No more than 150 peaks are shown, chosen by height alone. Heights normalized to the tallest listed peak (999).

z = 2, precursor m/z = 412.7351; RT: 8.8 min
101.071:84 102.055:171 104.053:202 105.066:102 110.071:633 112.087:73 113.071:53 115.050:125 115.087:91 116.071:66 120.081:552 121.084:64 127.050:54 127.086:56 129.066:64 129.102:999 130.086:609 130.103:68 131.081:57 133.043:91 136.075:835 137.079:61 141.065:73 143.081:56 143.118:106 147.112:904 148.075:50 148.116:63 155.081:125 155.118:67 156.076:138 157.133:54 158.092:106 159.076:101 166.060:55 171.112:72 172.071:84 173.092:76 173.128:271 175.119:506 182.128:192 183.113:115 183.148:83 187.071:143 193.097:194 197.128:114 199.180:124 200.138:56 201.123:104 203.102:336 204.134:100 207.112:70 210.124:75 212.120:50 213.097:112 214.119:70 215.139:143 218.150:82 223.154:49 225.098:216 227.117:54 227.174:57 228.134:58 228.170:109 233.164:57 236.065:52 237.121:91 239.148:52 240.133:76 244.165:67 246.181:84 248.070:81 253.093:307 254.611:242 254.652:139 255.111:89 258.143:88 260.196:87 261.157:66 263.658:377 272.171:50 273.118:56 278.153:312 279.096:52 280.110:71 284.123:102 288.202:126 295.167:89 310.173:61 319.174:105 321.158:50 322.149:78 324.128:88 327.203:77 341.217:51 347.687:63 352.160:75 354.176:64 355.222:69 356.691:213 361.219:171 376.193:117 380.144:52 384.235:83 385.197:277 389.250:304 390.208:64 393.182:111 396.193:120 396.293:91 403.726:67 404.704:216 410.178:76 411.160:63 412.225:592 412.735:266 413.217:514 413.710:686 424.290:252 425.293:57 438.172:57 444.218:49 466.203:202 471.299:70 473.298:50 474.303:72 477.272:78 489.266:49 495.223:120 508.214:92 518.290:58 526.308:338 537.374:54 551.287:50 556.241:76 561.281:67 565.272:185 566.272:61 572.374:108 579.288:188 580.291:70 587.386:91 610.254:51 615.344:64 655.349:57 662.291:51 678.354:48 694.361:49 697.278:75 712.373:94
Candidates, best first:
* DHVNLVK (confidence 0.95)
Molecular formula: C36H61N11O11
Monoisotopic mass: 823.4552 Da
Share of listed intensity explained: 24%
Cleavages seen: 6 of 6
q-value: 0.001
Observed mass: 823.456 Da
Residues the ladder does not order: none
Peak labels:
y1 147.112
y2 246.181
y5 572.374
y6^2 355.222
b2 253.093
b3 352.160
b4 466.203
b5 579.288
b6 678.354
y1-H2O 129.102
y1-NH3 130.086
y2-H2O 228.170
b5-H2O 561.281
a2 225.098
p-H2O^2 403.726
p^2 412.735
int VNL 327.203
imm(H) 110.071
y1-H2O isotope 130.103
y1 isotope 148.116
b5 isotope 580.291

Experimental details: The biological material was derived from Arabidopsis thaliana. Sample details: material: anthers; time: flower stage 12-15; genotype: QQS overexpression (35S:QQS-GFP); extract: anti-GFP immunoprecipitation. enzyme=trypsin. Acquired on LTQ with HCD.